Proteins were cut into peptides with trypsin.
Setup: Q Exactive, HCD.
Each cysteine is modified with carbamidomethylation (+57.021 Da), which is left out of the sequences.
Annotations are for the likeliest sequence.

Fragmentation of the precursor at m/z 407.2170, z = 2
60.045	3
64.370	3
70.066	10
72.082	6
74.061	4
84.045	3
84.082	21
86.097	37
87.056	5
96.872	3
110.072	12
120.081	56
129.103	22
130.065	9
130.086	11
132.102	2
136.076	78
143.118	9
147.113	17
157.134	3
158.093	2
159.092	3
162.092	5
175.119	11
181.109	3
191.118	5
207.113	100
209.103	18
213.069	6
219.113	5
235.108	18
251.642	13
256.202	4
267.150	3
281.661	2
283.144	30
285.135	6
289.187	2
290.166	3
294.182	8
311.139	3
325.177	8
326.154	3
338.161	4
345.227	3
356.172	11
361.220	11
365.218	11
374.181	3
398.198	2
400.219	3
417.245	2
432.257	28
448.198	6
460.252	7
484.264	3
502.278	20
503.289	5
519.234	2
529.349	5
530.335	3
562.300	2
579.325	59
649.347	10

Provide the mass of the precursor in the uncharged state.
812.419 Da = 2 × (m/z − 1.00728).

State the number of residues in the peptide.
A total of 7 residues.

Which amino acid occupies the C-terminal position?
Arginine, i.e. R.

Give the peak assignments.
175.119 -> y1, 361.220 -> y3, 432.257 -> y4, 579.325 -> y5, 290.166 -> y5++, 235.108 -> b2, 158.093 -> y1-NH3, 562.300 -> y5-NH3, 60.045 -> a1, 207.113 -> a2, 72.082 -> V immonium, 120.081 -> F immonium

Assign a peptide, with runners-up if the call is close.
SFFASVR
ID confidence: highly likely
Also possible: -

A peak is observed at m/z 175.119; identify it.
At m/z 175.119: y1, corresponding to the last residue (R), charge 1+.

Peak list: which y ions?
y1, y3, y4 and y5.

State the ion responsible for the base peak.
m/z 207.113 is a2: the first 2 residues (SF), charge 1+, minus CO.

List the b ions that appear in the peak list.
b2.